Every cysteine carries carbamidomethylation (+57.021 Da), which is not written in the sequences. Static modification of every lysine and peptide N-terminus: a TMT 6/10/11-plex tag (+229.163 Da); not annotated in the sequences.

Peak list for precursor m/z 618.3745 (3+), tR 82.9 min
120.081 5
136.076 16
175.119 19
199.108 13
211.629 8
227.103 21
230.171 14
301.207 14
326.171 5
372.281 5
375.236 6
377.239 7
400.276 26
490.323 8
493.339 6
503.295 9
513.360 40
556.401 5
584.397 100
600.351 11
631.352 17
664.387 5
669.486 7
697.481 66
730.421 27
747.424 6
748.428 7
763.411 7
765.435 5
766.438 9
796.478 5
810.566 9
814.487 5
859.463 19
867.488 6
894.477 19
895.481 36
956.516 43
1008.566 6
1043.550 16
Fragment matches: 175.119: y1, 199.108: int PE-CO, 227.103: int PE, 230.171: whole tag, 301.207: b1, 326.171: int PEV, 372.281: a2, 375.236: y3, 400.276: b2, 503.295: y4, 513.360: b3, 556.401: a4, 584.397: b4, 631.352: y5, 669.486: a5, 697.481: b5, 730.421: y6, 810.566: b6, 859.463: y7, 956.516: y8, 1043.550: y9
Peptide: AVLALLSPEVQQSIR
Probability correct: 99%
PTMs: only the fixed ones; Elemental formula: C80[13C]4H146N21[15N]O24; Calculated mass: 1852.0985 Da; Error: +1.7 ppm; Bond coverage: 13 of 14; From protein: DUF1400 domain-containing protein (Synpcc7942_0391, Q31R96); Location: 65-79; Protein's organism: Synechococcus elongatus; Neutral mass: 1852.102 Da

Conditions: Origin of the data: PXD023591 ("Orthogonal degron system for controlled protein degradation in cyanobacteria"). Species sampled: Synechococcus elongatus PCC 7942 = FACHB-805. Conditions of this sample: strain: PCC 7942; method: TMT labelling, nanoLC-MS/MS Q Exactive HF-X, HCD DDA; mixed conditions: uninduced, 2 h induced, 4 h induced degron system (3 replicates each). Protease: trypsin.